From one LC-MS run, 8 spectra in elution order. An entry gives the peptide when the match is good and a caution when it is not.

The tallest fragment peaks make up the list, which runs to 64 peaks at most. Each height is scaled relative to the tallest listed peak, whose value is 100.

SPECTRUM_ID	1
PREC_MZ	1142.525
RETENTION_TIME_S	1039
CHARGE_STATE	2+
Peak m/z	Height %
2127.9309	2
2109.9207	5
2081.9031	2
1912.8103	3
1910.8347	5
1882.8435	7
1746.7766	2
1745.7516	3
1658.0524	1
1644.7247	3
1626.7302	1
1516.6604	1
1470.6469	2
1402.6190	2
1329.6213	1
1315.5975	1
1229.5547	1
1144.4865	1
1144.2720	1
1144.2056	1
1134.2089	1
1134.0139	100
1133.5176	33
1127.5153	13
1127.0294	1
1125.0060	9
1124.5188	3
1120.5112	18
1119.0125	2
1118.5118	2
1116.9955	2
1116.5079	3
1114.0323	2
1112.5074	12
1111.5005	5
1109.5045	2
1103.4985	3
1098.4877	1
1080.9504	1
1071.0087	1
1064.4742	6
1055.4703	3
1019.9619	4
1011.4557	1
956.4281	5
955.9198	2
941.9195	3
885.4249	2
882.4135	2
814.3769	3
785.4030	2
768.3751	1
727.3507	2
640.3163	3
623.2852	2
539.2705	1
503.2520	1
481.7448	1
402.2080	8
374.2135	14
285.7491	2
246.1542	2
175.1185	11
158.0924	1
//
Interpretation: SGTRHTQNSSSGQAASSHEQAR [confident, 99%]
Calculated monoisotopic mass: 2283.0337 Da | Matched intensity: 68%
Assigned peaks:
  158.0924 y1-NH3
  175.1185 y1
  246.1542 y2
  374.2135 y3
  402.2080 b4
  503.2520 y4
  539.2705 b5
  623.2852 b6-NH3
  640.3163 b6
  727.3507 y6
  768.3751 b7
  814.3769 y7
  882.4135 b8
  885.4249 y8
  941.9195 y18(2+)
  955.9198 b19(2+)
  1011.4557 b20-NH3(2+)
  1019.9619 b20(2+)
  1055.4703 b21(2+)
  1124.5188 y11-NH3
  1133.5176 precursor-H2O(2+)
  1134.0139 precursor-NH3(2+)
  1315.5975 y13
  1402.6190 y14
  1470.6469 b15
  1516.6604 y15
  1626.7302 b17-H2O
  1644.7247 b17
  1745.7516 y17
  1882.8435 y18
  1910.8347 b19
  2109.9207 b21

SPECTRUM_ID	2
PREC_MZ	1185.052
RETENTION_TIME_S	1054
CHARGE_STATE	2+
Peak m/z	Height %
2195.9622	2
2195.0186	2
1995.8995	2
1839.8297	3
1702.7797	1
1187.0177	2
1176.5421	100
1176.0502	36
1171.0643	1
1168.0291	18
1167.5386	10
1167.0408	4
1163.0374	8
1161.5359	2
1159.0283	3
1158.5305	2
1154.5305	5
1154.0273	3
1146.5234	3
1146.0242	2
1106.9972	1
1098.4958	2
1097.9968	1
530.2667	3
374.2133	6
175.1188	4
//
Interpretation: QSGTRHTQTSSGGQAASSHEQAR [possible, 60%]
Assigned peaks:
  175.1188 y1
  374.2133 y3
  530.2667 b5
  1097.9968 b22(2+)
  1098.4958 b22(2+) M+1
  1154.5305 b11-NH3
  1176.0502 precursor-H2O(2+)
  1176.5421 precursor-NH3(2+)
  1702.7797 y17
  1839.8297 y18
  1995.8995 b20
  2195.0186 b22

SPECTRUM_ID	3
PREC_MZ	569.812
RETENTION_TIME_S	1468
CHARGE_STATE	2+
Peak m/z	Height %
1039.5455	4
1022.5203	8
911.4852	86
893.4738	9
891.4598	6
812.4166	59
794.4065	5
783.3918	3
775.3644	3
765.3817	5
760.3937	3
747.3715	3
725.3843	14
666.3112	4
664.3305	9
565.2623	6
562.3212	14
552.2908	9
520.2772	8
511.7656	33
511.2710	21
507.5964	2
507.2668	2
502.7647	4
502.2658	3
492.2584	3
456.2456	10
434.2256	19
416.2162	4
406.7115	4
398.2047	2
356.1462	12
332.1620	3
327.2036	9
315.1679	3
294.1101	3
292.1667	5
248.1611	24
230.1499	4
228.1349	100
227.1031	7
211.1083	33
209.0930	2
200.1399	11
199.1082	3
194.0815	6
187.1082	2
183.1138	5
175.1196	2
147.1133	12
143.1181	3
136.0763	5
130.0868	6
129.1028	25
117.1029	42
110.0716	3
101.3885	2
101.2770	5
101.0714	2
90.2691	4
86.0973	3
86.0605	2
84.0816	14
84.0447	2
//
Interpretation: VQVSYKGETK [confident, 99%]
Calculated monoisotopic mass: 1137.6030 Da | Matched intensity: 77%
Assigned peaks:
  84.0447 imm. E-H2O
  84.0816 imm. K-NH3
  101.0714 imm. Q
  129.1028 y1-H2O
  130.0868 y1-NH3
  136.0763 imm. Y
  147.1133 y1
  187.1082 internal VS
  200.1399 a2
  211.1083 b2-NH3
  228.1349 b2
  230.1499 y2-H2O
  248.1611 y2
  292.1667 internal YK
  315.1679 internal QVS
  327.2036 b3
  406.7115 y7(2+)
  416.2162 y4-H2O
  434.2256 y4
  456.2456 y8(2+)
  511.2710 y9-H2O(2+)
  511.7656 y9-NH3(2+)
  520.2772 y9(2+)
  562.3212 y5
  725.3843 y6
  794.4065 y7-H2O
  812.4166 y7
  891.4598 b8
  893.4738 y8-H2O
  911.4852 y8
  1022.5203 y9-NH3
  1039.5455 y9

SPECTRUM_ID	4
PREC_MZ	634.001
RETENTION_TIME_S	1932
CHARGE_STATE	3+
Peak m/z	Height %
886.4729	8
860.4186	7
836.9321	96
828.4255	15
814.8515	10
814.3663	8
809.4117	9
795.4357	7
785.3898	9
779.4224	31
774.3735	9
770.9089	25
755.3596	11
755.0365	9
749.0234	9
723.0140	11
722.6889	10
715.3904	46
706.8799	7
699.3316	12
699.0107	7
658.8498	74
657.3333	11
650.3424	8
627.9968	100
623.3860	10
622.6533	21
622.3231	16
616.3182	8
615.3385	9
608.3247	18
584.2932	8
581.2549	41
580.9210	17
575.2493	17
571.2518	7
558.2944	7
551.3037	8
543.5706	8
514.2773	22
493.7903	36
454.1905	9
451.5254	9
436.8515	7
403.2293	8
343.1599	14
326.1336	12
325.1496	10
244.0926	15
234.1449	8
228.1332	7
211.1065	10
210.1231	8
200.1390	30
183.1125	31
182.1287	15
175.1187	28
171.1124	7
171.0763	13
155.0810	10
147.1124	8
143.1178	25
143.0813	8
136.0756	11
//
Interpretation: QVDQLTNDKARVEVER [confident, 99%]
Calculated monoisotopic mass: 1898.9810 Da | Matched intensity: 56%
Assigned peaks:
  175.1187 y1
  200.1390 a2
  210.1231 b2-H2O
  211.1065 b2-NH3
  228.1332 b2
  244.0926 internal DQ
  325.1496 b3-H2O
  326.1336 b3-NH3
  343.1599 b3
  403.2293 y3
  454.1905 b4-NH3
  493.7903 y8(2+)
  551.3037 y9(2+)
  558.2944 y14(3+)
  608.3247 y10(2+)
  627.9968 precursor-H2O(3+)
  658.8498 y11(2+)
  706.8799 y12-NH3(2+)
  715.3904 y12(2+)
  770.9089 y13-NH3(2+)
  779.4224 y13(2+)
  828.4255 y14-NH3(2+)
  836.9321 y14(2+)
  886.4729 y15(2+)

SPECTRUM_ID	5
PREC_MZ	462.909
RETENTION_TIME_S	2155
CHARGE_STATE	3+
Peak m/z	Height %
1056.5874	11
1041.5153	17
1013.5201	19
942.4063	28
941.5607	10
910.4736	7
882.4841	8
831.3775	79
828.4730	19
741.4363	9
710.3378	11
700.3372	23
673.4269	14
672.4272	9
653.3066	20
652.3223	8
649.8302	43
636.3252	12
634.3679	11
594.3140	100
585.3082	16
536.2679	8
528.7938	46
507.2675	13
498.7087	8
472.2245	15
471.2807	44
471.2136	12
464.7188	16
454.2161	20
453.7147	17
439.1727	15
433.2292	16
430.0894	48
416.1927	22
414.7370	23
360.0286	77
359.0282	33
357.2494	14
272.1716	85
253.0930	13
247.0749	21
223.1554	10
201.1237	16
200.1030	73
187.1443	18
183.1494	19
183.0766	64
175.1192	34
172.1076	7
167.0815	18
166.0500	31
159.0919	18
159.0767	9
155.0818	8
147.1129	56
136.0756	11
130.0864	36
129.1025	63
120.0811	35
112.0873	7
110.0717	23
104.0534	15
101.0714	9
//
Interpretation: AQMDLSGRGNPIK [confident, 99%]
Calculated monoisotopic mass: 1385.7085 Da | Matched intensity: 41%
Assigned peaks:
  101.0714 imm. Q
  104.0534 imm. M
  112.0873 imm. R-NH3
  129.1025 y1-H2O
  130.0864 y1-NH3
  147.1129 y1
  172.1076 a2
  183.0766 b2-NH3
  200.1030 b2
  357.2494 y3
  414.7370 y8(2+)
  471.2807 y9(2+)
  528.7938 y10(2+)
  585.3082 y11-H2O(2+)
  594.3140 y11(2+)
  649.8302 y12-NH3(2+)
  741.4363 y7
  828.4730 y8
  941.5607 y9
  1056.5874 y10

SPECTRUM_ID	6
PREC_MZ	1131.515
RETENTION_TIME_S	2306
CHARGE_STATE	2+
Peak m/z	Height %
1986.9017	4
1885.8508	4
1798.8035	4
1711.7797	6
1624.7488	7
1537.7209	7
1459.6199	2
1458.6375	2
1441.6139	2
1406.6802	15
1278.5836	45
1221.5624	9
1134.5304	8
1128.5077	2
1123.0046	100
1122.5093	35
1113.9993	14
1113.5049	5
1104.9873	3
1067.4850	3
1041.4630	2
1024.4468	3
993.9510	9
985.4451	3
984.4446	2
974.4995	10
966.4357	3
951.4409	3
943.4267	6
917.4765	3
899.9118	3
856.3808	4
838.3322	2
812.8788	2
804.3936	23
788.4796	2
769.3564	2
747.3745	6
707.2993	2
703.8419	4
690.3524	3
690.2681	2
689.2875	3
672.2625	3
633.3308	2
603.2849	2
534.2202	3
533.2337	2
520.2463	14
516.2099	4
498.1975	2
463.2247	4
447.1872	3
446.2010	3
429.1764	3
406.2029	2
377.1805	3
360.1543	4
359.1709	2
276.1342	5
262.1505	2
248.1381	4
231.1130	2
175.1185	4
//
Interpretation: QFTSSSSMKGSC(cam)GIGGGIGGGSSR [confident, 99%]
Calculated monoisotopic mass: 2261.0165 Da | Matched intensity: 88%
Assigned peaks:
  175.1185 y1
  248.1381 a2
  262.1505 y2
  276.1342 b2
  359.1709 b3-H2O
  360.1543 b3-NH3
  377.1805 b3
  406.2029 y4
  446.2010 b4-H2O
  447.1872 b4-NH3
  463.2247 y5
  520.2463 y6
  533.2337 b5-H2O
  534.2202 b5-NH3
  633.3308 y7
  690.3524 y8
  703.8419 y16(2+)
  707.2993 b7-H2O
  747.3745 y9
  769.3564 y17(2+)
  804.3936 y10
  812.8788 y18(2+)
  838.3322 b8-H2O
  899.9118 y20(2+)
  917.4765 y11
  943.4267 y21(2+)
  966.4357 b9-H2O
  974.4995 y12
  984.4446 b9
  985.4451 y22-NH3(2+)
  993.9510 y22(2+)
  1024.4468 b10-NH3
  1041.4630 b10
  1067.4850 y23(2+)
  1122.5093 precursor-H2O(2+)
  1123.0046 precursor-NH3(2+)
  1128.5077 b11
  1134.5304 y13
  1221.5624 y14
  1278.5836 y15
  1406.6802 y16
  1441.6139 b14-NH3
  1458.6375 b14
  1537.7209 y17
  1624.7488 y18
  1711.7797 y19
  1798.8035 y20
  1885.8508 y21
  1986.9017 y22

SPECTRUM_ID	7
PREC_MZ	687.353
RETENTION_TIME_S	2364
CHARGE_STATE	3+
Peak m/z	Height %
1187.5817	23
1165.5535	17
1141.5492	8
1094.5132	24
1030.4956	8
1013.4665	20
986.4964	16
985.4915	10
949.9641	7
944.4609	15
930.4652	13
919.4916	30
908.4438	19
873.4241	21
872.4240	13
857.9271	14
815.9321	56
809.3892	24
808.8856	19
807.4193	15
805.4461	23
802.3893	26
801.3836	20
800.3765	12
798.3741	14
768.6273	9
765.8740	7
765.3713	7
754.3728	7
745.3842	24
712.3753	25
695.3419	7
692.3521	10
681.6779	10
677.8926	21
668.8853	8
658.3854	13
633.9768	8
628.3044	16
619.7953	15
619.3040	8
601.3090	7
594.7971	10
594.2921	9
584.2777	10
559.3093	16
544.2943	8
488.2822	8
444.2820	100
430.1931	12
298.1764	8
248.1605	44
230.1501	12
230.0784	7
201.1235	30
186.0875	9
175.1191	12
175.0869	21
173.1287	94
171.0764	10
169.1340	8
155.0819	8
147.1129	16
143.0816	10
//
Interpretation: SLNDPRDSQKNFVDPVTK [confident, 99%]
Calculated monoisotopic mass: 2059.0334 Da | Matched intensity: 57%
Assigned peaks:
  147.1129 y1
  173.1287 a2
  201.1235 b2
  230.0784 internal ND
  230.1501 y2-H2O
  248.1605 y2
  298.1764 internal PVT
  430.1931 b4
  444.2820 y4
  559.3093 y5
  584.2777 internal PRDSQ
  619.3040 b11-H2O(2+)
  619.7953 b11-NH3(2+)
  628.3044 b11(2+)
  681.6779 precursor-NH3(3+)
  712.3753 internal PRDSQK
  798.3741 b7
  800.3765 b14-NH3(2+)
  805.4461 y7
  807.4193 y14-NH3(2+)
  808.8856 b14(2+)
  809.3892 b14(2+) M+1
  815.9321 y14(2+)
  919.4916 y8
  930.4652 y16(2+)
  1013.4665 b9

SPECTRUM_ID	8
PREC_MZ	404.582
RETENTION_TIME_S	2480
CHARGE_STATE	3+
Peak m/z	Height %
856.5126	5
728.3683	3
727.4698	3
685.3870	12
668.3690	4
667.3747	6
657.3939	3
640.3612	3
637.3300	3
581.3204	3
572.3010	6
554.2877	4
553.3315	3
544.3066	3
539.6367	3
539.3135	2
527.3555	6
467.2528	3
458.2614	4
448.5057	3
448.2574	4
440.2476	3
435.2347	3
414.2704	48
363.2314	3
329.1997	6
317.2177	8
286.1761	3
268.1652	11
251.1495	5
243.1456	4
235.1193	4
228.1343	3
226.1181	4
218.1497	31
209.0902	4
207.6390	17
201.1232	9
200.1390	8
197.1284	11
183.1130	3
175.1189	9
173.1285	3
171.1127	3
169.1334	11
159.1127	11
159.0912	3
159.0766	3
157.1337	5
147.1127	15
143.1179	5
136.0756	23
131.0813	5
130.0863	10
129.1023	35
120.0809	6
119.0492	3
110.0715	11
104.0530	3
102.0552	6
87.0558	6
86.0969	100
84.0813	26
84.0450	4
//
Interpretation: INKESLLPVAK [confident, 99%]
Calculated monoisotopic mass: 1210.7285 Da | Matched intensity: 75%
Assigned peaks:
  84.0450 imm. E-H2O
  84.0813 imm. K-NH3
  86.0969 imm. L/I
  87.0558 imm. N
  102.0552 imm. E
  129.1023 y1-H2O
  130.0863 y1-NH3
  143.1179 internal VA-CO
  147.1127 y1
  159.1127 y3(2+)
  169.1334 internal PV-CO
  171.1127 internal VA
  197.1284 internal PV
  200.1390 a2
  201.1232 y2-NH3
  207.6390 y4(2+)
  218.1497 y2
  228.1343 b2
  243.1456 internal NK
  268.1652 internal PVA
  286.1761 y8(3+)
  317.2177 y3
  414.2704 y4
  458.2614 internal KESL
  527.3555 y5
  544.3066 a5
  554.2877 b5-H2O
  572.3010 b5
  657.3939 a6
  667.3747 b6-H2O
  685.3870 b6
  727.4698 y7
  856.5126 y8

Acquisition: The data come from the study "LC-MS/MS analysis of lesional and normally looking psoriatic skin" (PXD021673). The sample was sourced from Homo sapiens. Label-free proteomics of skin biopsies comparing lesional and normally looking (uninvolved) skin of plaque psoriasis patients with skin of healthy volunteers. Each patient gave a paired lesional and uninvolved biopsy; volunteers gave one biopsy each (5 per group). Differentially expressed proteins were examined for metabolic changes and estrogen-responsive proteins. Punch biopsies homogenised in liquid nitrogen, SDC lysis with TCEP/chloroacetamide, trypsin digestion, SDB-RPS StageTip cleanup; nano-LC on C18 column (55 min gradient), Q Exactive Plus DDA with HCD, label-free MaxQuant quantification. The sample: material: healthy skin; clinical group: healthy volunteer. Cleaved with trypsin. Fragment ions were generated by HCD.